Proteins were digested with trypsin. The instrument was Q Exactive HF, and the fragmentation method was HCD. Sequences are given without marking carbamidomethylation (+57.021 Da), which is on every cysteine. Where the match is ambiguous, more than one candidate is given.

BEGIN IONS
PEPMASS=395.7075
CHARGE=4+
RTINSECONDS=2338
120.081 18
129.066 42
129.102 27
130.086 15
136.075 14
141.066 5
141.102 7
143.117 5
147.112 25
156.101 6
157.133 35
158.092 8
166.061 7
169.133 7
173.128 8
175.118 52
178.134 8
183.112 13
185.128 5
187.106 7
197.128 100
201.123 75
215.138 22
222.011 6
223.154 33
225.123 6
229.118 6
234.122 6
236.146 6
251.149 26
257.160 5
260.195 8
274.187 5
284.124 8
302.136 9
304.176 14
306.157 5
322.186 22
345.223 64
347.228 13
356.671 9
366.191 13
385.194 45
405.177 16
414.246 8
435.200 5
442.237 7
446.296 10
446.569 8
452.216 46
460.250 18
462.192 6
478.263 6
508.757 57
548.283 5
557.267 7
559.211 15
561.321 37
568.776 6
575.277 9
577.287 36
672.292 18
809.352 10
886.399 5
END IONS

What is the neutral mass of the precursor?
First m/z − 1.00728, then × 4: 1578.801 Da.

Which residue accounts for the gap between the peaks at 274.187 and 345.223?
Measured gap 71.036 versus residue mass 71.037: a match to alanine (A).

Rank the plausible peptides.
EIAIHIGDRDN(deam)AVR (0.99)

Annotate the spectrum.
158.092 [y_1-NH3+]; 175.118 [y_1+]; 215.138 [a_2+]; 225.123 [b_2-H2O+]; 257.160 [y_2-NH3+]; 274.187 [y_2+]; 322.186 [int(AIH)]; 345.223 [y_3+]; 366.191 [y_6++]; 385.194 [y_10+++]; 442.237 [y_4-H2O+]; 446.569 [y_12+++]; 452.216 [y_8++]; 460.250 [y_4+]; 508.757 [y_9++]; 557.267 [y_5-H2O+]; 568.776 [y_10-NH3++]; 575.277 [y_5+]; 577.287 [y_10++]; 886.399 [y_8-NH3+]

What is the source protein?
Cytoskeleton-associated protein 5 (Ckap5, A2AGT5), residues 1370 to 1383.

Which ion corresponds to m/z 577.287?
It is y_10++ at m/z 577.287: the last 10 residues (HIGDRDNAVR), charge 2+.

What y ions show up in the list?
y1, y2, y3, y4, y5, y6, y8, y9, y10 and y12.

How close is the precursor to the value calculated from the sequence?
The theoretical value, m/z 395.7101, yields a relative error of -6.6 ppm.